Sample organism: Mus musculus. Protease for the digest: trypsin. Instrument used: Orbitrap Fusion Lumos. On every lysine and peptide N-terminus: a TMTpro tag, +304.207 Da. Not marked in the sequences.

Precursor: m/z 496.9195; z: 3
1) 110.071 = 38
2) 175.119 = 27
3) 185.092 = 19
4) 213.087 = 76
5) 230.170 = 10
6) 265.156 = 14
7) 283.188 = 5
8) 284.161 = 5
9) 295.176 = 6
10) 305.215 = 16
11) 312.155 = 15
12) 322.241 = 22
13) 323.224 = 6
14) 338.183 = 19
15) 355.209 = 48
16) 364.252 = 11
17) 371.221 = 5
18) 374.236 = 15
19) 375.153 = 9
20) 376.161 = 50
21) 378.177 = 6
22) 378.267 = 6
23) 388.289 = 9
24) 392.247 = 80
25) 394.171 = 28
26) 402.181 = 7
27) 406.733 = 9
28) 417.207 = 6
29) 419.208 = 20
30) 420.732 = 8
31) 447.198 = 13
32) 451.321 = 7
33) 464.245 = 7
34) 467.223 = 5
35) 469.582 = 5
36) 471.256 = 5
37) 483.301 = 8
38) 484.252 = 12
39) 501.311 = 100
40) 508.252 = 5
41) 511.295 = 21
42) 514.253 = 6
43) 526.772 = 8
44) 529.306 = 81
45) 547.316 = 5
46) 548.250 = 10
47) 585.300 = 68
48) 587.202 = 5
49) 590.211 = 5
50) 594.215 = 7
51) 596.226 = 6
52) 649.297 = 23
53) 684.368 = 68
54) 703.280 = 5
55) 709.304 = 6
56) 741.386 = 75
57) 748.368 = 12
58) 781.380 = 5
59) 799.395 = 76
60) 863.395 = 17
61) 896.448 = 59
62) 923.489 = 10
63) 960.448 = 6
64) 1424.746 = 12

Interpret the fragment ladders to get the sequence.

The precursor is at m/z 496.9195, its charge is 3+, and its neutral mass is 1487.737 Da.

Reading from the C-terminal end, the y series starts at water plus a proton (19.018):
y1 175.119: +156.101 = R
y3 419.208: +244.089 = a gap, perhaps D + E, or M(+15.99) + P
y4 548.250: +129.042 = E
y5 649.297: +101.047 = T
y6 748.368: +99.071 = V
y7 863.395: +115.027 = D
y8 960.448: +97.053 = P
From the last y ion to the intact peptide (MH+): 528.30 = a gap, perhaps H + S, after taking off the terminal +304.21

b fragments, read from the N-terminus, starting with one proton (1.007):
b1 392.247: +391.240 = S with the terminal +304.21
b2 529.306: +137.059 = H
b4 741.386: +212.080 = a gap, perhaps D + P

Result: SHPDVTE[244.089]R, incomplete where a mass is shown.

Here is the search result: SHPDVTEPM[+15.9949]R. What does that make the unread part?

The gap of 244.089 is PM[+15.9949], calculated 244.088.
Total: 1487.736 Da calculated, 1487.737 Da from the precursor.

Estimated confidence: confident
Labelled peaks: y1 +R 175.119 | y3 +PM[+15.9949] 419.208 | y4 +E 548.250 | y5 +T 649.297 | y6 +V 748.368 | y7 +D 863.395 | y8 +P 960.448 | b1 +S 392.247 | b2 +H 529.306 | b2++ 265.156 | b4 +PD 741.386 | b5++ +V 420.732 | b6++ +T 471.256 | y3-CH4SO 355.209 | y3-NH3 402.181 | y4-CH4SO 484.252 | y5-CH4SO 585.300 | y6-CH4SO 684.368 | y7-CH4SO 799.395 | y8-CH4SO 896.448 | b2-H2O 511.295 | b6-H2O 923.489 | b7-H2O++ 526.772 | a1 364.252 | a2 501.311 | PD-CO internal 185.092 | PD internal 213.087 | PDV internal 312.155 | Imm-H 110.071 | tag ion 305.215